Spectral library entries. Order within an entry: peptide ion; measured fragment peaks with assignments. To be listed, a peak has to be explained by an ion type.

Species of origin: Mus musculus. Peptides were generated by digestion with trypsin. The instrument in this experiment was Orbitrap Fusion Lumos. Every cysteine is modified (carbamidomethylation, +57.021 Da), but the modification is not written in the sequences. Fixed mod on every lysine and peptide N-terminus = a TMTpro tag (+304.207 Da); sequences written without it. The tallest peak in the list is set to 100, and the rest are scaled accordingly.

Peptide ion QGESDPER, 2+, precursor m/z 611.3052
158.092 2 y1-17
175.119 26 y1
199.107 2 internal PE-28
227.102 4 internal PE
305.214 2 intact tag
383.204 4 y3-18
384.188 11 y3-17
401.214 100 y3
405.278 2 a1
433.273 7 b1
490.294 2 b2
603.273 3 y5
619.337 4 b3
706.369 2 b4
789.337 2 y7
821.395 30 b5
Estimated probability: 0.99

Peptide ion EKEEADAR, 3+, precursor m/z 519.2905
112.087 6 imm(R-17)
157.108 4 y1-18
158.092 19 y1-17
175.119 55 y1
229.129 10 y2-17
246.156 100 y2
305.214 12 intact tag
432.219 5 y4
434.256 4 b1
561.261 5 y5
Estimated probability: 0.99

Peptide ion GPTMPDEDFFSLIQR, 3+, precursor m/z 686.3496
120.081 63 imm(F)
175.119 33 y1
185.092 14 internal PD-28
213.087 41 internal PD
286.151 12 y2-17
303.177 14 y2
305.214 21 intact tag
342.129 24 internal PDE
362.236 36 b1
416.261 18 y3
457.156 54 internal PDED
529.345 19 y4
532.341 28 a3
542.325 42 b3-18
560.336 100 b3
616.377 69 y5
663.381 43 a4
673.366 17 b4-18
691.376 93 b4
763.445 71 y6
910.512 55 y7
1025.539 33 y8
1147.523 23 b8
1154.581 31 y9
1269.607 35 y10
1366.659 33 y11
Estimated probability: 0.99

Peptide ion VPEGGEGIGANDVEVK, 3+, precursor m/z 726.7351
187.071 6 internal EG
230.077 9 internal ND
244.092 5 internal EGG
284.124 5 internal PEG
301.114 7 internal AND
305.214 17 intact tag
358.135 10 internal GAND
376.287 22 a1
404.282 100 b1
451.319 65 y1
470.188 6 internal PEGGE
527.209 8 internal PEGGEG
550.388 39 y2
630.377 18 b3
661.420 9 y3-18
679.430 40 y3
687.399 9 b4
744.420 16 b5
778.498 13 y4
873.462 22 b6
893.525 8 y5
912.473 7 b7-18
930.483 67 b7
1015.572 6 a8
1043.566 14 b8
1100.589 5 b9
1135.626 5 y8
Estimated probability: 0.99